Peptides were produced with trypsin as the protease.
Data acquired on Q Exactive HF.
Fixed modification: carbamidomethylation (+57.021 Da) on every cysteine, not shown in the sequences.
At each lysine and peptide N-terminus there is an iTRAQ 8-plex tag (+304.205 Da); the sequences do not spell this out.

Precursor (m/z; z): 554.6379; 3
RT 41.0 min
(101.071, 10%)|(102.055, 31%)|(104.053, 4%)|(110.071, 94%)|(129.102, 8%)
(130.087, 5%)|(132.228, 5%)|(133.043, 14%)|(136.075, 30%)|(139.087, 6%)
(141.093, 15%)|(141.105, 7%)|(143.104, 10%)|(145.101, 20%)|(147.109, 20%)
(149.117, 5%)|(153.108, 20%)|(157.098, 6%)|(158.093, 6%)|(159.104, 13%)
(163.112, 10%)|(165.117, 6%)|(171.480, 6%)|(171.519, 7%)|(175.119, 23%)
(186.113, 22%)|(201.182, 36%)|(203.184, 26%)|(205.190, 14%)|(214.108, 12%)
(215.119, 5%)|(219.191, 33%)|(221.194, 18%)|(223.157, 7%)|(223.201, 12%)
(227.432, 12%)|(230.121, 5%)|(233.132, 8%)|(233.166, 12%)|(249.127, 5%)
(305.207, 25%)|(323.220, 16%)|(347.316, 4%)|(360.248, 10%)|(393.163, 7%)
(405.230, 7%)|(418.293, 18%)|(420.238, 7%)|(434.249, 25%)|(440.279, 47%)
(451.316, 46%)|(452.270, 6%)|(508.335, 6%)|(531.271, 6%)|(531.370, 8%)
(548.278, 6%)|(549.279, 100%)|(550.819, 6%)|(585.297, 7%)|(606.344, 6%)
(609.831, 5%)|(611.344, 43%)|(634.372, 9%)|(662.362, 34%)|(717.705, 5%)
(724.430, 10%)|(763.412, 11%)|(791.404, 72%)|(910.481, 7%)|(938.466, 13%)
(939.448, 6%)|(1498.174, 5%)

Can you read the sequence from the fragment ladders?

Neutral precursor mass: 1660.892 Da, from m/z 554.6379 at charge 3+.

Starting from water plus a proton (19.018), the y series reads from the C-terminus:
y1 451.316: +432.298 = K(+304.21)
y2 611.344: +160.028 = C(+57.02)
y3 724.430: +113.086 = L/I
Last y -> MH+ (whole peptide): 937.47 = residues left unassigned

b ladder, starting at 1.007 for a proton, read from the N-terminus:
b1 434.249: +433.242 = E with the terminal +304.21
b2 549.279: +115.030 = D
b3 662.362: +113.083 = L/I
b4 791.404: +129.042 = E
b5 938.466: +147.062 = F
Subtract the last b ion from the whole peptide (MH+, less water): 705.42 = residues left unassigned

With a calculated mass of 1660.896 Da, EDIEFICK is the matched peptide. The mass differences alone cannot distinguish L from I.

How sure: very high
Assigned peaks:
  102.055 imm. E
  133.043 imm. C(cam)
  434.249 b1
  451.316 y1
  531.271 b2-H2O
  549.279 b2
  611.344 y2
  634.372 a3
  662.362 b3
  724.430 y3
  763.412 a4
  791.404 b4
  910.481 a5
  938.466 b5